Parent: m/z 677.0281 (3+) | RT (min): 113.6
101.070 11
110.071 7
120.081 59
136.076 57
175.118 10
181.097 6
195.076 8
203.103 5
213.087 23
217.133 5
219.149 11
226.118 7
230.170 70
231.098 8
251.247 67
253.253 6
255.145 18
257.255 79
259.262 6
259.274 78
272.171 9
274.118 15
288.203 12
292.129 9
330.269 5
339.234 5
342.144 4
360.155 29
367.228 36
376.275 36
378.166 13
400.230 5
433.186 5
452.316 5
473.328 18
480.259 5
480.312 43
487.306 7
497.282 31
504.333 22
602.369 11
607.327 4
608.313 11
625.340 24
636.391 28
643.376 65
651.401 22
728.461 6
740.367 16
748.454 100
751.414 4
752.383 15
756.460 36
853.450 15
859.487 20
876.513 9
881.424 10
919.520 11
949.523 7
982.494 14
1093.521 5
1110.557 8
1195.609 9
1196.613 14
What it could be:
#1 [TMT6plex]-HIYIYQELDQPGAPR 0.99
Mods: a TMT 6/10/11-plex tag on the N-terminus
Chemical formula: C90[13C]4H142N23[15N]O26
Error: -0.3 ppm
Share of listed intensity explained: 40%
Backbone bonds with an ion: 13 of 14
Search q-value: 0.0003
Protein match: DNA helicase (MGAL_10B081820, A0A8B6G8E2)
Location: 94-108
Taxon: Mytilus galloprovincialis
Neutral mass: 2028.062 Da
Fragment matches: 175.118 (y1), 272.171 (y2), 400.230 (y4), 497.282 (y5), 625.340 (y6), 740.367 (y7), 853.450 (y8), 982.494 (y9), 1110.557 (y10), 367.228 (b1), 480.312 (b2), 643.376 (b3), 756.460 (b4), 919.520 (b5), 255.145 (y2-NH3), 480.259 (y5-NH3), 608.313 (y6-NH3), 1093.521 (y10-NH3), 339.234 (a1), 452.316 (a2), 728.461 (a4), 226.118 (internal PGA), 101.070 (immonium Q), 110.071 (immonium H), 136.076 (immonium Y), 230.170 (intact tag)

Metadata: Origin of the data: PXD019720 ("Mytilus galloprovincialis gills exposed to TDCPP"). The sample derives from Mytilus galloprovincialis. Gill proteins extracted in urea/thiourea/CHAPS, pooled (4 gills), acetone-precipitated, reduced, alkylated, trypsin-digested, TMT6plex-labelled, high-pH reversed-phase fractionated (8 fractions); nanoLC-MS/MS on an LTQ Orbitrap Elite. Conditions of this sample: run type: fraction series; material: gills; mixed conditions: control, solvent control (acetone) and TDCPP 10 µg/L at 7 and 28 days; extract: high pH reversed-phase peptide fraction; fraction: fraction 4. Digest: trypsin. The experiment used LTQ Orbitrap Elite as its mass spectrometer.